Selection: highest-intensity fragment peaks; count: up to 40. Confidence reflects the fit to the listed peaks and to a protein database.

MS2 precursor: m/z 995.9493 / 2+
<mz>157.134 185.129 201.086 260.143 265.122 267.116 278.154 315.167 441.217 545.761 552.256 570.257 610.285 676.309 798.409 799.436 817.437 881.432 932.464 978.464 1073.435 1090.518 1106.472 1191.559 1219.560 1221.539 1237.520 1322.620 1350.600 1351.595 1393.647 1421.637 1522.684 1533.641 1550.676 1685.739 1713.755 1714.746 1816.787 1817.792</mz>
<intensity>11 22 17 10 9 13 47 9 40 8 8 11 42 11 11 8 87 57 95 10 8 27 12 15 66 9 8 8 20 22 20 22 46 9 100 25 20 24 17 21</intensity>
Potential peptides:
- LAEQAERYEEMAEYMK | near certain
PTMs: none | Molecular formula: C85H131N21O30S2 | Monoisotopic mass: 1989.8812 Da | Intensity explained: 63% | Bond coverage: 8 of 15 | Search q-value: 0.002 | Observed mass: 1989.884 Da | Residues whose order the peaks leave open: L1-A2, E3-R7, Y8-E9, M15-K16
Fragment ions:
a2: 157.134
b2: 185.129
internal AE: 201.086
y2-H2O: 260.143
y2: 278.154
y3: 441.217
b9++: 545.761
y4-H2O: 552.256
y4: 570.257
b10++: 610.285
b7: 798.409
b9: 1090.518
a10: 1191.559
b10: 1219.560
b11: 1350.600
b11 iso1: 1351.595
a12: 1393.647
b12: 1421.637
a13: 1522.684
b13-NH3: 1533.641
b13: 1550.676
a14: 1685.739
b14: 1713.755
b14 iso1: 1714.746

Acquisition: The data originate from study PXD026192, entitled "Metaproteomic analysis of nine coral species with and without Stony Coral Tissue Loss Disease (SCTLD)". Experimental condition: organism: Pseudodiploria clivosa; material: coral nubbin (tissue with skeleton). Cleaved with trypsin. Instrument used: Orbitrap Fusion Lumos.